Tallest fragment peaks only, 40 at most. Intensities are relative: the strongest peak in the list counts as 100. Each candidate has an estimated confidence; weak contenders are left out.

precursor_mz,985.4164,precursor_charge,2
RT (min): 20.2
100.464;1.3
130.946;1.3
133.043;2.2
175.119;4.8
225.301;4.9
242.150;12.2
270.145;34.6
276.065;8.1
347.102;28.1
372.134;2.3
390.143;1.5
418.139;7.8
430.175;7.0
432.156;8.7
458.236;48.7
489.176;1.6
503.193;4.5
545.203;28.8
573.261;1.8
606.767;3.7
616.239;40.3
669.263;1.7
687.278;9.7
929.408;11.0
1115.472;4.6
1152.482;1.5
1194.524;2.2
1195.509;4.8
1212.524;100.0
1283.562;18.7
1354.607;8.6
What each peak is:
ion	m/z
y(1) +R	175.119
y(4) +GPE	458.236
y(5) +D	573.261
y(11)	929.408
y(13) +GE	1115.472
y(14) +P	1212.524
y(14)^2	606.767
y(15) +A	1283.562
y(16) +A	1354.607
b(3) +[Acetyl]-AGV	270.145
b(4) +C[Carbamidomethyl]	430.175
b(5) +D	545.203
b(6) +A	616.239
b(7) +A	687.278
y(14)-18	1194.524
y(14)-17	1195.509
b(7)-18	669.263
a(3)	242.150
int(C[Carbamidomethyl]D)	276.065
int(C[Carbamidomethyl]DA)	347.102
int(C[Carbamidomethyl]DAA)	418.139
int(GVC[Carbamidomethyl]D)	432.156
imm(C(cam))	133.043
Sequences that fit:
1. [Acetyl]-AGVC[Carbamidomethyl]DAAAPGEGGGGGADGPER, probability 99%
Modifications: acetylation on the N-terminus and carbamidomethylation on C4 | Molecular formula: C77H120N26O33S | Precursor error: -2.5 ppm | Protein match: Transmembrane anterior posterior transformation protein 1 (Tapt1, Q4VBD2) | Protein positions: 2-23

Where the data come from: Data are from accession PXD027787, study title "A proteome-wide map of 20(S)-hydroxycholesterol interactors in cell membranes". The sample derives from Mus musculus. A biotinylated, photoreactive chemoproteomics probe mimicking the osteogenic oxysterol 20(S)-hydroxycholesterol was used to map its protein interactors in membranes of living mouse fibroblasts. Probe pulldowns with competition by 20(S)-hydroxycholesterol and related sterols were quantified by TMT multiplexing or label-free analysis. The sample: strain: NIH3T3; material: cell lysate; extract: biotinylated 20(S)-hydroxycholesterol probe pulldown. For digestion, trypsin was used. The peptide ions were fragmented by HCD.